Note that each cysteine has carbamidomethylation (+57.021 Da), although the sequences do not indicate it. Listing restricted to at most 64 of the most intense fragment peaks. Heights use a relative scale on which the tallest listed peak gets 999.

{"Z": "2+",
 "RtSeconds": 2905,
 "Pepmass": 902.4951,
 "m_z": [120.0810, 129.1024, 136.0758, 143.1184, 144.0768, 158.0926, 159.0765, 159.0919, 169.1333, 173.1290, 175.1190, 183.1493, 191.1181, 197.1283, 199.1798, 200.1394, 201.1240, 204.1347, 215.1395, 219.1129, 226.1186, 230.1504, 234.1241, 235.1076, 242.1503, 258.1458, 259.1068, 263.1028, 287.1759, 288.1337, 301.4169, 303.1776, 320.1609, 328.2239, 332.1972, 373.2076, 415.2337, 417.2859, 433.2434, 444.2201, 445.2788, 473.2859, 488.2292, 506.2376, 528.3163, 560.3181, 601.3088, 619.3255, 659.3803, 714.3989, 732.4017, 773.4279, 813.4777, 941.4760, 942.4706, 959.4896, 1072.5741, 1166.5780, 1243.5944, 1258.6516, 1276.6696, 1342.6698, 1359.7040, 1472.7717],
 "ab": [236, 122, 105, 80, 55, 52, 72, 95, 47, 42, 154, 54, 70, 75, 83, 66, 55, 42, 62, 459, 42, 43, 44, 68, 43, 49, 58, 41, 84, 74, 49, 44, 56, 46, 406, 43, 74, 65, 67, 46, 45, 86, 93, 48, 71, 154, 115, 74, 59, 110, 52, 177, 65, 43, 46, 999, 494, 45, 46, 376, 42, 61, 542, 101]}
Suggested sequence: FALITWIGENVSGLQR [0.99]
PTMs: none
Molecular formula: C83H130N22O23
Theoretical neutral mass: 1802.9679 Da
Mass error: +4.3 ppm
Matched intensity: 72%
Bond coverage: 12 of 15
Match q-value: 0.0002
Precursor neutral mass: 1802.976 Da
Stretches of unproven order: F1-A2, G8-E9, G13-L14
Assigned peaks:
959.4896: y9
1359.7040: y12
1072.5741: y10
219.1129: b2
332.1972: b3
1258.6516: y11
120.0810: F immonium
773.4279: y7
560.3181: y5
175.1190: y1
714.3989: b6-H2O
1472.7717: y13
159.0919: W immonium
473.2859: y4
197.1283: int. IT-H2O
288.1337: int. TW
528.3163: b5-H2O
191.1181: a2
417.2859: a4
215.1395: int. IT
1342.6698: y12-NH3
659.3803: y6
732.4017: b6
158.0926: y1-NH3
258.1458: int. SGL
942.4706: y9-NH3
328.2239: int. LIT
445.2788: b4
303.1776: y2
242.1503: int. LQ
941.4760: y9-H2O

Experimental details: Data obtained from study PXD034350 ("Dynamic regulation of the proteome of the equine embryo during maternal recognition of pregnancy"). Origin (species): Equus caballus. Conditions of this sample: material: embryo (conceptus). Peptides were produced with trypsin as the protease. Acquisition details: instrument Q Exactive HF, fragmentation HCD.